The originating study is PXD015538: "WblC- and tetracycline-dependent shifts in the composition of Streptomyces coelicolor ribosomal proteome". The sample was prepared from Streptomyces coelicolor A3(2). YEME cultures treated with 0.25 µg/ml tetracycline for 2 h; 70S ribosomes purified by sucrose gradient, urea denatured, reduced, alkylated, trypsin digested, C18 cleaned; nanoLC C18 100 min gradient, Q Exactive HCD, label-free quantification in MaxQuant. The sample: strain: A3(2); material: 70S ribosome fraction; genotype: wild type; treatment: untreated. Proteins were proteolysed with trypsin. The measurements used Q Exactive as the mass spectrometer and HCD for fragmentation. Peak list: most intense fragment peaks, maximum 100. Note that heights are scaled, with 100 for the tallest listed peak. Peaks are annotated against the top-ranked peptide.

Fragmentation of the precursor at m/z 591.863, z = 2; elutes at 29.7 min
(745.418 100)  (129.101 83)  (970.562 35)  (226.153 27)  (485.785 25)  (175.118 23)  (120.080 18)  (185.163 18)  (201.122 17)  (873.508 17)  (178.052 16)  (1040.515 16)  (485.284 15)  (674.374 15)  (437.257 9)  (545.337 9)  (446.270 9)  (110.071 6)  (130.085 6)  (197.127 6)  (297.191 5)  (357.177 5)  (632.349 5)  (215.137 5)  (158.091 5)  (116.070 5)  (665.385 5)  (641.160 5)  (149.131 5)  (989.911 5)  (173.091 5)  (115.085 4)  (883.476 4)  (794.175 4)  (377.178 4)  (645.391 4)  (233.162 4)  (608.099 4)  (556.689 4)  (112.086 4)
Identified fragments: 175.118 y(1) +R | 446.270 y(4) +LTG | 545.337 y(5) +V | 674.374 y(6) +E | 745.418 y(7) +A | 873.508 y(8) +K | 437.257 y(8)^2+ | 970.562 y(9) +P | 485.785 y(9)^2+ | 158.091 y(1)-17 | 185.163 a(2) | 197.127 int(LT-18) | 215.137 int(LT) | 226.153 int(PK) | 297.191 int(PKA) | 112.086 immonium R-17
Interpretation: VLPKAEVLTGR
Confidence in the match: 99%
PTMs: none; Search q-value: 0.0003; Taxon: Streptomyces coelicolor; Measured neutral mass: 1181.711 Da; Residues the ladder does not order: V1-L2, L8-G10